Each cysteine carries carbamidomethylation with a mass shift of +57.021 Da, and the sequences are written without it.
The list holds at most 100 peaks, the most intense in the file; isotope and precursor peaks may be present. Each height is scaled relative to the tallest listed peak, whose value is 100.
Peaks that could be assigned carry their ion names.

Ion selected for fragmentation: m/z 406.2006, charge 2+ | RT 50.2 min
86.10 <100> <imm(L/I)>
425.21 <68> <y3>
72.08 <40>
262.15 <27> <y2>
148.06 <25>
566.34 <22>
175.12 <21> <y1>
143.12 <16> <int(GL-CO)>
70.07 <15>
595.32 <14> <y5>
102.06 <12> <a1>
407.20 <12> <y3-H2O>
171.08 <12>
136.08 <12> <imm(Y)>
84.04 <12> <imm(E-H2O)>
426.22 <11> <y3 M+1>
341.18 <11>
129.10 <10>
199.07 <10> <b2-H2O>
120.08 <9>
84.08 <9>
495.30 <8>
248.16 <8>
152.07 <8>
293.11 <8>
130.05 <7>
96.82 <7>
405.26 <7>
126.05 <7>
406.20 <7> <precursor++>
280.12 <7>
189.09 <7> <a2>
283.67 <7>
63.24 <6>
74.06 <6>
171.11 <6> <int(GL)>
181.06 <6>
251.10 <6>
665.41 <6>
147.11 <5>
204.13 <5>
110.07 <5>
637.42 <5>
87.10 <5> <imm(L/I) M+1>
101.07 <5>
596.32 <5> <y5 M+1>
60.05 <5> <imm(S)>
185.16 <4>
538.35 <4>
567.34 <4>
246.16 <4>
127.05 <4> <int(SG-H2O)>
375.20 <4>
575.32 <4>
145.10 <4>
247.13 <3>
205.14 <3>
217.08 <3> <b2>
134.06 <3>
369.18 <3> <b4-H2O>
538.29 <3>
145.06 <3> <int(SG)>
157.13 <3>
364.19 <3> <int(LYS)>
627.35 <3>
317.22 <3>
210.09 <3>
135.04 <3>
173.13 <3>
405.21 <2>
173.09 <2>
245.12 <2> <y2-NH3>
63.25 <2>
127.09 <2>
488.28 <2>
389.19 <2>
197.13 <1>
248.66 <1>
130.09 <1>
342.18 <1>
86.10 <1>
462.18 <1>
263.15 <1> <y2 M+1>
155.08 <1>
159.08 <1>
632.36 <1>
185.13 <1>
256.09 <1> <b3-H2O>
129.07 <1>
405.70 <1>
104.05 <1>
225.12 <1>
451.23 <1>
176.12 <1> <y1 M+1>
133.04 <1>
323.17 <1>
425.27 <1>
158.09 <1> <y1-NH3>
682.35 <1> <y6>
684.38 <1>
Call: ESGLYSR
Certainty: high
Modifications: none; Monoisotopic mass: 810.3872 Da; Precursor error: -0.7 ppm; Intensity explained: 50%; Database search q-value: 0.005

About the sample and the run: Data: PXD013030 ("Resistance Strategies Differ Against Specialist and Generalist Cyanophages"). Conditions of this sample: organism: Synechococcus; treatment: uninfected. Protease used: trypsin. Fragmentation was carried out by HCD, with Q Exactive as the instrument.